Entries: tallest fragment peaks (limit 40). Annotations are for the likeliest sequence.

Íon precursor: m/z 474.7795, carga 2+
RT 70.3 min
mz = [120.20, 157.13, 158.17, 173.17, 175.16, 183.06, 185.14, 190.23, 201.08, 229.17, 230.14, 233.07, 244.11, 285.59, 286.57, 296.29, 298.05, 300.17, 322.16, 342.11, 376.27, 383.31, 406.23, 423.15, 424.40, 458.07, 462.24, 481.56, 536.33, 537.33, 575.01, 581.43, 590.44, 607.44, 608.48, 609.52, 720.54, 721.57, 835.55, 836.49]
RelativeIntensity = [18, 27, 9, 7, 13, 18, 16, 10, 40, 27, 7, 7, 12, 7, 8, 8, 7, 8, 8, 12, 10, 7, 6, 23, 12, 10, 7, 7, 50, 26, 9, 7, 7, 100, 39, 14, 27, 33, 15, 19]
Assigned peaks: y5 = 607.44, y4 = 536.33, a2 = 201.08, y5 13C = 608.48, y6 = 720.54, y1-H2O = 157.13, b2 = 229.17, y3 = 423.15, Imm-F = 120.20, y7 = 835.55, y1 = 175.16, b3 = 342.11, y2 = 322.16, y5-NH3 = 590.44, y3-NH3 = 406.23
Likeliest peptide: LDIALTFR
Confidence: confident
Could also be: none found
Calculated mass: 947.5440 Da
Precursor error: +0.5 ppm
Backbone bonds with an ion: 7 of 7
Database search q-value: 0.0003
Protein: 3-dehydroquinate dehydratase (aroQ, A0A1S1P2F7)
Taxon: Methylorubrum extorquens
Neutral mass: 947.544 Da
Residues whose order the peaks leave open: none

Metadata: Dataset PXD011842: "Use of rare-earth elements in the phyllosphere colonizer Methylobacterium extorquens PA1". Sample source (organism): Methylorubrum extorquens PA1. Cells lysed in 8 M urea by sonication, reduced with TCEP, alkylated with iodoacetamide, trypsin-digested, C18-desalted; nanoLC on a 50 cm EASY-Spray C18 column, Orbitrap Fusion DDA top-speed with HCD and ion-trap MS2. The sample: strain: PA1; material: bacterial cells. Protein cleavage by trypsin. Peptides were fragmented with HCD and the spectra were recorded on Orbitrap Fusion. The fragment scans are low resolution (about ±0.5 m/z).